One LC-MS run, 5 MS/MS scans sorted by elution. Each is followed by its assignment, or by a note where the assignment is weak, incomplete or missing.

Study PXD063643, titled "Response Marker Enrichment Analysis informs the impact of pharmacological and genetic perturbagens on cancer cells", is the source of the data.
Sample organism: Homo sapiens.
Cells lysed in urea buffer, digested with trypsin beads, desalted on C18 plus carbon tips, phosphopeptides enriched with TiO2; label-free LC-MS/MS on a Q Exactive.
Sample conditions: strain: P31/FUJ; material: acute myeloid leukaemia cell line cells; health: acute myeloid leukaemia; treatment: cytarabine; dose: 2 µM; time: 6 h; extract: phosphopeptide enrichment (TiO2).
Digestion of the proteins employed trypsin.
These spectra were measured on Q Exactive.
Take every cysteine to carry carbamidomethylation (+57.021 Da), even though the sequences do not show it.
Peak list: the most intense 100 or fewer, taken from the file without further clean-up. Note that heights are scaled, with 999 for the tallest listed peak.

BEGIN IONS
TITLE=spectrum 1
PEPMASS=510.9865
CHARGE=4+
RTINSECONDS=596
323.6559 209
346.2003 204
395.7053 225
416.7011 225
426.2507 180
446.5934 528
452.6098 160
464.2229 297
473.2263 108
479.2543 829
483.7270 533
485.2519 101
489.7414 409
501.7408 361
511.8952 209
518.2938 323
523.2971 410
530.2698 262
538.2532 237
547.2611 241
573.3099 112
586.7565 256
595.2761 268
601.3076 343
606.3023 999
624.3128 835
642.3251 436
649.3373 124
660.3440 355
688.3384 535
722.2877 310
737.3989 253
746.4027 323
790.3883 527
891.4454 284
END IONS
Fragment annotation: 790.39 is y7 | 395.71 is y7^2 | 891.45 is y8 | 489.74 is y9^2 | 722.29 is b6 | 538.25 is y10-NH3^2 | 595.28 is y11-NH3^2 | 624.31 is b6-H3PO4 | 737.40 is b7-H3PO4
Assignment: VRPS[+79.9663]SDLNNSTGQSPHHK [0.55] or VRPSS[+79.9663]DLNNSTGQSPHHK [0.30] or VRPSSDLNNS[+79.9663]TGQSPHHK [0.05]
Measured neutral mass: 2039.917 Da

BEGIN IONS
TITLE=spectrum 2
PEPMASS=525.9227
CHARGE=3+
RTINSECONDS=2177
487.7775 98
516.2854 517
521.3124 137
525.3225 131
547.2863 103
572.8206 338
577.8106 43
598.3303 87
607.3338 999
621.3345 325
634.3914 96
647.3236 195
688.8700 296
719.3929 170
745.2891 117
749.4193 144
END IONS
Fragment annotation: 547.29 is y5 | 487.78 is y9^2 | 516.29 is y10^2 | 572.82 is y11^2 | 607.33 is y12-H3PO4^2 | 647.32 is y12-H2O^2 | 688.87 is y13-H3PO4^2
Assignment: TYS[+79.9663]LGSALRPSTSR [0.90]
Modifications: phosphorylation on S3
Bond coverage: 4 of 13
Measured neutral mass: 1574.746 Da

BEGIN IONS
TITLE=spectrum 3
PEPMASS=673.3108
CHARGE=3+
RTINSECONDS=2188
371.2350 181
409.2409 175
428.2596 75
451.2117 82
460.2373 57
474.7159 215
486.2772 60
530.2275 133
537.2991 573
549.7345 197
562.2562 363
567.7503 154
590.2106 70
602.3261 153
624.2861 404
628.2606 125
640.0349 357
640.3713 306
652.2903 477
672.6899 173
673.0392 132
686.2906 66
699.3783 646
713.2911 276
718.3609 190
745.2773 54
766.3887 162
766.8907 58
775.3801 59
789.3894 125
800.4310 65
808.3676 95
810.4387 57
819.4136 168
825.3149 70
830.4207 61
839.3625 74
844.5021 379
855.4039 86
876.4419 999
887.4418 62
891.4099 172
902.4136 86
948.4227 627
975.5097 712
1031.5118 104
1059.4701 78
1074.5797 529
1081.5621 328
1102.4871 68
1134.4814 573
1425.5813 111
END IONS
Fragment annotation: 428.26 is y4 | 602.33 is y6 | 699.38 is y7 | 800.43 is y8 | 887.44 is y9 | 1081.56 is y11 | 766.39 is y15-H3PO4^2 | 766.89 is y15-H3PO4^2+i
Assignment: AMVSPFHS[+79.9663]PPSTPSSPGVR [0.70] or AMVS[+79.9663]PFHSPPSTPSSPGVR [0.20]
Measured neutral mass: 2016.911 Da

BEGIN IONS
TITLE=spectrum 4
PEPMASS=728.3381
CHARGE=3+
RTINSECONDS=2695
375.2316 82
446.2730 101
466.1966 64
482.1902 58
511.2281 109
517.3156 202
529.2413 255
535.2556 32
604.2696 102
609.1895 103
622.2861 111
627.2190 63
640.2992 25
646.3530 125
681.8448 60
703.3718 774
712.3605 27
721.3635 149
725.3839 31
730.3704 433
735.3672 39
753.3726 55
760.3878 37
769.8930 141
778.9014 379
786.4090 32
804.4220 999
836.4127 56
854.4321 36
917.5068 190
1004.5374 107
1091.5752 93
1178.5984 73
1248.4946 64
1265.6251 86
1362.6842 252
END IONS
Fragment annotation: 375.23 is y3 | 446.27 is y4 | 517.32 is y5 | 646.35 is y6 | 703.37 is y7 | 804.42 is y8 | 917.51 is y9 | 1004.54 is y10 | 1091.58 is y11 | 1178.60 is y12 | 1265.63 is y13 | 1362.68 is y14 | 681.84 is y14^2 | 730.37 is y15^2 | 778.90 is y16^2 | 627.22 is b6 | 786.41 is y8-H2O | 721.36 is y15-H2O^2 | 769.89 is y16-H2O^2 | 529.24 is b6-H3PO4 | 1248.49 is b13-H2O
Assignment: AGS[+79.9663]PFSPPPSSSSLTGEAAISR [0.80] or AGSPFS[+79.9663]PPPSSSSLTGEAAISR [0.20]
Measured neutral mass: 2181.992 Da

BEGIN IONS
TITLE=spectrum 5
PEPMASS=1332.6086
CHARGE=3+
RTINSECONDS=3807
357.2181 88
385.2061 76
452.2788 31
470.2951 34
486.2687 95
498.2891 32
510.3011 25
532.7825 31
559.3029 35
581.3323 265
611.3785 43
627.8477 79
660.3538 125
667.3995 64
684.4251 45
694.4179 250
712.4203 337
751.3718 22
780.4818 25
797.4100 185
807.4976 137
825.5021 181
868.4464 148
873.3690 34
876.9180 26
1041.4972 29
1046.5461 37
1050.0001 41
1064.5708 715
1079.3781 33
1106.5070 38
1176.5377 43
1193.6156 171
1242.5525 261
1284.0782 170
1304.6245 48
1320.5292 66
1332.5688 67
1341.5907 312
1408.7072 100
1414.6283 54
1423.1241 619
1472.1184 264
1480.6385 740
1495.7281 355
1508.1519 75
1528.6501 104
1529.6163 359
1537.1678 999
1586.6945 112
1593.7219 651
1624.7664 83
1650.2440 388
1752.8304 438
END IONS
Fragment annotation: 559.30 is y5 | 660.35 is y6 | 797.41 is y7 | 868.45 is y8 | 1064.57 is y10 | 532.78 is y10^2 | 1193.62 is y11 | 1408.71 is y13 | 1495.73 is y14 | 1624.77 is y15 | 1752.83 is y17 | 876.92 is y17^2 | 1242.55 is y24^2 | 1472.12 is y27^2 | 1529.62 is y28^2 | 470.30 is b5 | 712.42 is b7 | 825.50 is b8 | 1046.55 is y10-H2O | 1304.62 is y12-NH3 | 1284.08 is y25-H3PO4^2 | 1341.59 is y26-H3PO4^2 | 1423.12 is y27-H3PO4^2 | 1480.64 is y28-H3PO4^2 | 1537.17 is y29-H3PO4^2 | 1593.72 is y30-H3PO4^2 | 1650.24 is y31-H3PO4^2 | 452.28 is b5-H2O | 581.33 is b6-H2O | 694.42 is b7-H2O | 807.50 is b8-H2O | 684.43 is a7 | 385.21 is int AAEL
Assignment: LLTAAELLLDYDT[+79.9663]GSEEAEEGAESSQEPVAHTVSEPK [0.65] or LLTAAELLLDYDTGS[+79.9663]EEAEEGAESSQEPVAHTVSEPK [0.30]
Measured neutral mass: 3994.804 Da